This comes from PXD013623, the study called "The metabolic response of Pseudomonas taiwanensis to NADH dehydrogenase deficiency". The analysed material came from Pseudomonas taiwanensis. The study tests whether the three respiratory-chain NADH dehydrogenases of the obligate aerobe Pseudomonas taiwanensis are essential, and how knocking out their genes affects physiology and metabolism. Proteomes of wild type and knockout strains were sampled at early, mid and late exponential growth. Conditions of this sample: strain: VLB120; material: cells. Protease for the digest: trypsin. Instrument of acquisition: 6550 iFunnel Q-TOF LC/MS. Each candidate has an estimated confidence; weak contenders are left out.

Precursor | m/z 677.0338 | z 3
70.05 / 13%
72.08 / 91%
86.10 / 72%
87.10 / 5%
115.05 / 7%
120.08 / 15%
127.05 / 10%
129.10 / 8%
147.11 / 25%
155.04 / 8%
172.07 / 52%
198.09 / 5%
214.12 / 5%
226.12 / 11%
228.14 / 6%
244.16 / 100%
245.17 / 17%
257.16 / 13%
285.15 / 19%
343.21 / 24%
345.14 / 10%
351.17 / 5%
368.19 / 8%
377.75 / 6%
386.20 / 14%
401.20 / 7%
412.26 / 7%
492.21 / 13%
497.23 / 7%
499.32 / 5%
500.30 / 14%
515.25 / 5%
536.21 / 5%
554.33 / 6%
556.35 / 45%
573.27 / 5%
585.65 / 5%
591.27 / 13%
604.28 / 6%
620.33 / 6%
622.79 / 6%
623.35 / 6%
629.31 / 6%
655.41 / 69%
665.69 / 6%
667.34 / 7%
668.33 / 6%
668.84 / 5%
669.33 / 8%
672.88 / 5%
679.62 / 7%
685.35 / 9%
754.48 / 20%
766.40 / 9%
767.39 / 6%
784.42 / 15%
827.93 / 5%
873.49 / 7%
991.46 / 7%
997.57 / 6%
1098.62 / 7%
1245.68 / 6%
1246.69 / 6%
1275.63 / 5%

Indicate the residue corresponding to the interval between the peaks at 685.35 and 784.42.
Delta = 99.07; match: valine (V) (residue mass 99.07).

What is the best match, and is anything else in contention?
GNITEGLVFTNEVVGGVVPK (prob. 99%)

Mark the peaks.
72.08 imm(V); 86.10 imm(L/I); 115.05 internal GG; 120.08 imm(F); 129.10 y1-H2O; 147.11 y1; 155.04 b2-NH3; 172.07 b2; 228.14 internal NI; 257.16 a3; 285.15 b3; 368.19 b4-H2O; 377.75 y8++; 386.20 b4; 401.20 internal ITEG; 492.21 internal FTNE; 497.23 b5-H2O; 499.32 y5; 515.25 b5; 556.35 y6; 623.35 y12++; 655.41 y7; 667.34 b7-H2O; 668.33 b7-NH3; 672.88 y13++; 685.35 b7; 754.48 y8; 766.40 b8-H2O; 767.39 b8-NH3; 784.42 b8; 997.57 y10; 1098.62 y11; 1245.68 y12; 1246.69 y12 iso1; 1275.63 b12

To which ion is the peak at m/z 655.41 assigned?
mz=655.41; ion=y7; description=the last 7 residues (VGGVVPK), charge 1+

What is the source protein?
Elongation factor G (fusA, A0ABR6VEI6), residues 539 to 558.

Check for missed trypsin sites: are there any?
None were missed.

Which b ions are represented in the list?
b2, b3, b4, b5, b7, b8 and b12.